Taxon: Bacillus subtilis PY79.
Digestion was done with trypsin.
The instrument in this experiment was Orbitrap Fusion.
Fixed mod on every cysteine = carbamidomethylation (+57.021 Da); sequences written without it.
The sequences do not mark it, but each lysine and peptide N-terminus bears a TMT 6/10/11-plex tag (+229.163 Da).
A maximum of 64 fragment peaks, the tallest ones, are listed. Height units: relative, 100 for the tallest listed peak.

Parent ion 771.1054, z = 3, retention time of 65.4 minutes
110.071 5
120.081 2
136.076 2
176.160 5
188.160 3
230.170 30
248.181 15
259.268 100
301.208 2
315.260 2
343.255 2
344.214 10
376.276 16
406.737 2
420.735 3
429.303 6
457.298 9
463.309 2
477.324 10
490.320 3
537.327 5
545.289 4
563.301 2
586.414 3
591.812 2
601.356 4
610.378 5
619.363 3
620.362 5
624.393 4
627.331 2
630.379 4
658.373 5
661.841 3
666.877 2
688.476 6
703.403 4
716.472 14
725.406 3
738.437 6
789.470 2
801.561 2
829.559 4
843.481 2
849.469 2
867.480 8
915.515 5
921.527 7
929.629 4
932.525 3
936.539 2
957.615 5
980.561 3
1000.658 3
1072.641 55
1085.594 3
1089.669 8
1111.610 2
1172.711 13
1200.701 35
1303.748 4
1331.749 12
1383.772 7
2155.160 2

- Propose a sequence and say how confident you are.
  {"KEIQDQMIENFTK": "99%"}

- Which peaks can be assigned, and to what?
  376.276 (y1) | 477.324 (y2) | 624.393 (y3) | 738.437 (y4) | 867.480 (y5) | 980.561 (y6) | 1111.610 (y7) | 716.472 (b2) | 829.559 (b3) | 957.615 (b4) | 1072.641 (b5) | 1200.701 (b6) | 1331.749 (b7) | 849.469 (y5-H2O) | 688.476 (a2) | 801.561 (a3) | 1172.711 (a6) | 1303.748 (a7) | 120.081 (immonium F) | 230.170 (intact tag)